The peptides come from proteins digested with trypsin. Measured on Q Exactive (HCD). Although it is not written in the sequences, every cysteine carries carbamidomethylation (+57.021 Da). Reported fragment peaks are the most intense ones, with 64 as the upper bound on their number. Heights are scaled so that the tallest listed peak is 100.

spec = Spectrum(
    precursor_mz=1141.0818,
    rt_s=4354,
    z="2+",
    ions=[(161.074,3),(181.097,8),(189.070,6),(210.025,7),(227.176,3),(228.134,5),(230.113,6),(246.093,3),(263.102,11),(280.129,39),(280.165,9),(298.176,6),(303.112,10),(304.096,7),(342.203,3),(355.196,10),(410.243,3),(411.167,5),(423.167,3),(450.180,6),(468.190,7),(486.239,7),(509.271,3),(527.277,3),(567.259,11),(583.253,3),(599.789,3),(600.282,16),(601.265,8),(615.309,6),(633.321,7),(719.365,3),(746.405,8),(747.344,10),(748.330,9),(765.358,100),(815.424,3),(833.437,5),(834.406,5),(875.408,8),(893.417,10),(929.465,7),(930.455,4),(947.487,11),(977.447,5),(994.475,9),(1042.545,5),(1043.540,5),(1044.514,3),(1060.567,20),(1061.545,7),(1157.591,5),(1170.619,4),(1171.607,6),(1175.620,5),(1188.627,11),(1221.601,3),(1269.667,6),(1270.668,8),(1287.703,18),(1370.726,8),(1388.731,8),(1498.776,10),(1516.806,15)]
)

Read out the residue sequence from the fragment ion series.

Precursor record: m/z 1141.0818 | charge 2+ | neutral mass 2280.149 Da.

From the C-terminus, the y series, with water plus one proton (19.018) as its origin:
y2 280.129: +261.111 = a gap (could be F + N, in either order)
y3 411.167: +131.038 = M
y4 468.190: +57.023 = G
y5 567.259: +99.069 = V
y7 765.358: +198.099 = a gap (could be P + T, in either order)
y8 893.417: +128.059 = Q
y9 994.475: +101.058 = T
y11 1221.601: +227.126 = a gap (could be A + R, or L/I + N, or Q + V, in either order)
Subtracting the last y ion from MH+: 1059.56 = an unresolved gap

In the b series, reading runs from the N-terminus and begins at a proton (1.007):
b2 227.176: +226.169 = perhaps L/I + L/I
b3 342.203: +115.027 = D
b 633.321: +291.118 = a gap (could be Q + Y, in either order)
b 746.405: +113.084 = L/I
b 833.437: +87.032 = S
b 947.487: +114.050 = N
b 1060.567: +113.080 = L/I
b 1188.627: +128.060 = Q
b 1287.703: +99.076 = V
b 1516.806: +229.103 = a gap (could be Q + T, in either order)

Partial sequence: (226.169 Da)D(291.118 Da)LSNLQVTQ(198.099 Da)VGM(261.111 Da). Any L could be I.

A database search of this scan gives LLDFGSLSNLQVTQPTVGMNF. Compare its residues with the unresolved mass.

LL accounts for the 226.169 gap (calc. 226.168).
FGS accounts for the 291.118 gap (calc. 291.122).
PT accounts for the 198.099 gap (calc. 198.100).
NF accounts for the 261.111 gap (calc. 261.111).
Whole peptide: calculated 2280.146 Da, measured 2280.149.

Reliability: 99%
Fragment ions: 161.07: internal GM-CO, 189.07: internal GM, 227.18: b2, 228.13: internal NL, 230.11: internal TQ, 246.09: internal MN, 263.10: y2-NH3, 280.13: y2, 280.17: internal PTV-H2O, 298.18: internal PTV, 303.11: internal GMN, 342.20: b3, 355.20: internal PTVG, 411.17: y3, 450.18: y4-H2O, 468.19: y4, 486.24: internal PTVGM, 567.26: y5, 600.28: internal PTVGMN, 615.31: b6-H2O, 633.32: b6, 746.41: b7, 747.34: y7-H2O, 748.33: y7-NH3, 765.36: y7, 815.42: b8-H2O, 833.44: b8, 875.41: y8-H2O, 893.42: y8, 929.47: b9-H2O, 930.46: b9-NH3, 947.49: b9, 977.45: y9-NH3, 994.48: y9, 1042.55: b10-H2O, 1043.54: b10-NH3, 1060.57: b10, 1170.62: b11-H2O, 1171.61: b11-NH3, 1188.63: b11, 1221.60: y11, 1269.67: b12-H2O, 1270.67: b12-NH3, 1287.70: b12, 1370.73: b13-H2O, 1388.73: b13, 1498.78: b14-H2O, 1516.81: b14